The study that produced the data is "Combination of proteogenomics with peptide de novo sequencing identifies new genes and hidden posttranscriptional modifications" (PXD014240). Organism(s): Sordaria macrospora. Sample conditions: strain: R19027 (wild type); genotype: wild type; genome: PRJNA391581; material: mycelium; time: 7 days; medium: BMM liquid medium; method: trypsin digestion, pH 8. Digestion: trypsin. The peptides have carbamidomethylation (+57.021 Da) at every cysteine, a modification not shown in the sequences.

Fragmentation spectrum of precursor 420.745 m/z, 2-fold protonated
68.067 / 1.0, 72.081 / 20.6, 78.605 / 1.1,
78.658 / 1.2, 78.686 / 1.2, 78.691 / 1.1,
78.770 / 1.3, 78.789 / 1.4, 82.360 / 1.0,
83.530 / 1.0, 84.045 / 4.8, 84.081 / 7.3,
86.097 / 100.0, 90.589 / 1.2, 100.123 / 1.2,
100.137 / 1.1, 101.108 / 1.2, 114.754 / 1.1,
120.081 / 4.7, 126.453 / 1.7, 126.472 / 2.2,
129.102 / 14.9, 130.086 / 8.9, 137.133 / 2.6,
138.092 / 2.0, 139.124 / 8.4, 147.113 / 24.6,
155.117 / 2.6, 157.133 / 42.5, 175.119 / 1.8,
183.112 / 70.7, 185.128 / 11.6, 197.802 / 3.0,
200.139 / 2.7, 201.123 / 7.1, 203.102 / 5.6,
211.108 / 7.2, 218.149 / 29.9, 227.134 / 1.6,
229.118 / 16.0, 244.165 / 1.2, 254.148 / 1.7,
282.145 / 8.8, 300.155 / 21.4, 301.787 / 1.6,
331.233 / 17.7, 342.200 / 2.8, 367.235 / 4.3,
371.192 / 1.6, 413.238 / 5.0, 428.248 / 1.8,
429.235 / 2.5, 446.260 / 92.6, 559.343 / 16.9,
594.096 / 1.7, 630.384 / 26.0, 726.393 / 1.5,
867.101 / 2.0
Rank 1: (-17.03)-QVAIDLAK
Posterior probability: 0.99
Chemical formula: C38H65N9O12 | Calculated monoisotopic mass: 839.4753 Da | Protein: Short chain dehydrogenase (SMACR_06717, A0A8S8ZLP9) | Protein positions: 49-56 | Species: Sordaria macrospora | Precursor neutral mass: 839.475 Da | Residues the ladder does not order: Q1-V2
Fragment assignments:
68.067 / 1.0 = n/a, 72.081 / 20.6 = imm V, 78.605 / 1.1 = n/a,
78.658 / 1.2 = n/a, 78.686 / 1.2 = n/a, 78.691 / 1.1 = n/a,
78.770 / 1.3 = n/a, 78.789 / 1.4 = n/a, 82.360 / 1.0 = n/a,
83.530 / 1.0 = n/a, 84.045 / 4.8 = a1, 84.081 / 7.3 = imm K-NH3,
86.097 / 100.0 = imm L/I, 90.589 / 1.2 = n/a, 100.123 / 1.2 = n/a,
100.137 / 1.1 = n/a, 101.108 / 1.2 = imm K, 114.754 / 1.1 = n/a,
120.081 / 4.7 = n/a, 126.453 / 1.7 = n/a, 126.472 / 2.2 = n/a,
129.102 / 14.9 = y1-H2O, 130.086 / 8.9 = y1-NH3, 137.133 / 2.6 = n/a,
138.092 / 2.0 = n/a, 139.124 / 8.4 = n/a, 147.113 / 24.6 = y1,
155.117 / 2.6 = n/a, 157.133 / 42.5 = int AI-CO, 175.119 / 1.8 = n/a,
183.112 / 70.7 = a2, 185.128 / 11.6 = int AI, 197.802 / 3.0 = n/a,
200.139 / 2.7 = y2-H2O, 201.123 / 7.1 = y2-NH3, 203.102 / 5.6 = n/a,
211.108 / 7.2 = b2, 218.149 / 29.9 = y2, 227.134 / 1.6 = n/a,
229.118 / 16.0 = int ID, 244.165 / 1.2 = n/a, 254.148 / 1.7 = a3,
282.145 / 8.8 = b3, 300.155 / 21.4 = int AID, 301.787 / 1.6 = n/a,
331.233 / 17.7 = y3, 342.200 / 2.8 = int IDL, 367.235 / 4.3 = n/a,
371.192 / 1.6 = n/a, 413.238 / 5.0 = int AIDL, 428.248 / 1.8 = y4-H2O,
429.235 / 2.5 = y4-NH3, 446.260 / 92.6 = y4, 559.343 / 16.9 = y5,
594.096 / 1.7 = n/a, 630.384 / 26.0 = y6, 726.393 / 1.5 = n/a,
867.101 / 2.0 = n/a